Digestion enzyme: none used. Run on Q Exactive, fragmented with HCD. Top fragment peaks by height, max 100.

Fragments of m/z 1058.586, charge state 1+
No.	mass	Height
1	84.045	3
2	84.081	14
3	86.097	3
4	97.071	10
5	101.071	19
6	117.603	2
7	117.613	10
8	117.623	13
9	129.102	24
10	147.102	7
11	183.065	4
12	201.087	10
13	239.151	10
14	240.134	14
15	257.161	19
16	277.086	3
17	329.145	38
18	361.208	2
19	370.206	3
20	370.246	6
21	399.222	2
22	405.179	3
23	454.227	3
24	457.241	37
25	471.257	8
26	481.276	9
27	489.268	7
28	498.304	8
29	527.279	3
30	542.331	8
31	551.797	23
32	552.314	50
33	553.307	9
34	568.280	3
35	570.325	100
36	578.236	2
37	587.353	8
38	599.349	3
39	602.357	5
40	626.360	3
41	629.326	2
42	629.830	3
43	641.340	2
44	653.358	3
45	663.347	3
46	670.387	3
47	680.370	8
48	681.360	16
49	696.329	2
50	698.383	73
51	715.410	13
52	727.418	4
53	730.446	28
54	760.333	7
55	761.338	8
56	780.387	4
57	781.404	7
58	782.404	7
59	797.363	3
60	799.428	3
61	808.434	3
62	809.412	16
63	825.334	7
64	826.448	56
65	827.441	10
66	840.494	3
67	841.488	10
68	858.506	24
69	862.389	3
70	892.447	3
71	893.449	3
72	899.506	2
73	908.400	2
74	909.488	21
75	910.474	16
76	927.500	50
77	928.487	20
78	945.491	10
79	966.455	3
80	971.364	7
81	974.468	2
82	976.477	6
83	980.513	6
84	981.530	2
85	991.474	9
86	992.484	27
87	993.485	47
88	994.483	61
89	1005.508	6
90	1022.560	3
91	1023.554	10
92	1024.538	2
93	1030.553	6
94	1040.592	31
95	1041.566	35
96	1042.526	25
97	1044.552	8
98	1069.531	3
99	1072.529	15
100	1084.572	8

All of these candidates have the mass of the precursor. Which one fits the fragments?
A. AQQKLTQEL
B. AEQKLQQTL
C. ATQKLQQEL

Option: B; peptide: AEQKLQQTL.

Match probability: 0.99
What each peak is: [(361.208, "y3+"), (489.268, "y4+"), (602.357, "y5+"), (730.446, "y6+"), (858.506, "y7+"), (201.087, "b2+"), (329.145, "b3+"), (457.241, "b4+"), (570.325, "b5+"), (698.383, "b6+"), (826.448, "b7+"), (927.500, "b8+"), (471.257, "y4-H2O+"), (840.494, "y7-H2O+"), (841.488, "y7-NH3+"), (552.314, "b5-H2O+"), (680.370, "b6-H2O+"), (681.360, "b6-NH3+"), (808.434, "b7-H2O+"), (809.412, "b7-NH3+"), (909.488, "b8-H2O+"), (910.474, "b8-NH3+"), (542.331, "a5+"), (670.387, "a6+"), (1041.566, "precursor-NH3+"), (257.161, "int(QK)"), (370.206, "int(LQQ)"), (370.246, "int(QKL)"), (498.304, "int(QKLQ)"), (84.045, "Imm-E-H2O"), (84.081, "Imm-K-NH3"), (86.097, "Imm-L/I"), (101.071, "Imm-Q")]